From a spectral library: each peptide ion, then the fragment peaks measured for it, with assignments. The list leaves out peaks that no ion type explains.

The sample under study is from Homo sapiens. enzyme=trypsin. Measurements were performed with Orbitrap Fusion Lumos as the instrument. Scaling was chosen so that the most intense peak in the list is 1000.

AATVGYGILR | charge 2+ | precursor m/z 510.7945
115.086  92 a2; 136.075  78 immonium Y; 143.081  80 b2; 173.128  213 internal-TV-28;
175.118  91 y1; 183.112  45 internal-TV-18; 201.123  76 internal-TV; 226.118  208 b3-18;
240.134  126 internal-TVG-18; 244.128  148 b3; 258.145  55 internal-TVG; 325.188  76 b4-18;
389.238  54 y7(2+); 430.752  49 y8-18(2+); 458.308  120 y4; 466.271  46 y9-18(2+);
621.371  168 y5; 678.393  1000 y6; 777.461  266 y7; 878.508  187 y8
Confidence in the match: near certain, 99%

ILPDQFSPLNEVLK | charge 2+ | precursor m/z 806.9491
147.113  148 y1; 199.179  424 a2; 200.139  196 internal-LN-28; 213.086  356 internal-PD;
227.174  149 b2; 228.133  107 internal-LN; 244.092  108 internal-DQ; 260.197  211 y2;
341.146  757 internal-PDQ; 454.228  183 internal-LPDQ; 488.213  260 internal-PDQF; 693.864  446 y12(2+);
694.368  477 y12(2+)+i; 812.486  939 y7; 899.516  1000 y8; 1046.586  662 y9;
1174.636  142 y10; 1289.671  297 y11; 1386.721  438 y12
Confidence in the match: near certain, 99%

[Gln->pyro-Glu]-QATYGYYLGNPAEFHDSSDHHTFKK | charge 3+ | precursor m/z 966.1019
221.093  102 internal-YG; 275.206  111 y2; 284.124  90 b3; 384.155  138 internal-YGY;
419.191  183 a4; 422.279  61 y3; 429.176  146 b4-18; 447.187  318 b4;
476.214  77 a5; 486.200  192 b5-18; 504.209  1000 b5; 523.325  125 y4;
639.273  169 a6; 660.385  121 y5; 667.270  259 b6; 743.350  92 y12(2+);
797.442  298 y6; 807.864  85 y13(2+); 830.330  123 b7; 882.902  94 y15-18(2+);
891.914  386 y15(2+); 940.422  97 y16-17(2+); 948.936  92 y16(2+); 968.446  90 y17-18(2+);
977.444  325 y17(2+); 1025.474  148 y18-17(2+); 1033.987  225 y18(2+); 1034.491  312 y18(2+)+i;
1086.538  169 y9; 1106.512  166 y19-18(2+); 1115.513  228 y19(2+); 1201.561  197 y10;
1225.557  204 y21(2+); 1338.617  240 y11; 1485.693  182 y12
Confidence in the match: near certain, 99%